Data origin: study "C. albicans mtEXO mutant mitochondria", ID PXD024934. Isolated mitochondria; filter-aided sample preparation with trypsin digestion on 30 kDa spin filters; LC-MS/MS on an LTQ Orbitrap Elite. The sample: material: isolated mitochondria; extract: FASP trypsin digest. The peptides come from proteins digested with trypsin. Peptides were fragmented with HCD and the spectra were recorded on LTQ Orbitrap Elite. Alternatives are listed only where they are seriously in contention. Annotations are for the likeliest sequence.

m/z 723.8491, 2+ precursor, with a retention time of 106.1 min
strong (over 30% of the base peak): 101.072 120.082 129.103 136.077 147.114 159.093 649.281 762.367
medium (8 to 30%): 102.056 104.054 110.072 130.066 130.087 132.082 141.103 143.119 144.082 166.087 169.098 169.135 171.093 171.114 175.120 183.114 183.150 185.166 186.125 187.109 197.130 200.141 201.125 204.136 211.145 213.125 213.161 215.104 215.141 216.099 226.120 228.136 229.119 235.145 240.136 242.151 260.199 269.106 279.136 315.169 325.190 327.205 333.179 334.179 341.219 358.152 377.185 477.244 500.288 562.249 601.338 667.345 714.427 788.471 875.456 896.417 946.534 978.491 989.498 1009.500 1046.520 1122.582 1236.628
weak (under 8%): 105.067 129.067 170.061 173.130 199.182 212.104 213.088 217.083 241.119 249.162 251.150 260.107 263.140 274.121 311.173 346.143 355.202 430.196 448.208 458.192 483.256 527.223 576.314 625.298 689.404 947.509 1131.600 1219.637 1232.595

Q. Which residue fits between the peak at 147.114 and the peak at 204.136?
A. The residue mass of glycine (G) is 57.021, which matches the gap of 57.022.

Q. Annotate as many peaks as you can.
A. {"y1 +K": 147.114, "y2 +G": 204.136, "y3 +E": 333.179, "y4 +D": 448.208, "y5 +N": 562.249, "y6 +S": 649.281, "y7 +L": 762.367, "y8 +L": 875.456, "y9 +N": 989.498, "y10 +G": 1046.520, "y11 +W": 1232.595, "b2 +VD": 215.104, "y1-H2O": 129.103, "y1-NH3": 130.087, "y2-H2O": 186.125, "y3-H2O": 315.169, "y4-H2O": 430.196, "a2": 187.109, "int. NLL": 341.219, "int. WGN": 358.152, "imm(E)": 102.056, "imm(W)": 159.093}

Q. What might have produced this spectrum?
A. VDWGNLLSNDEGK (confidence 99%)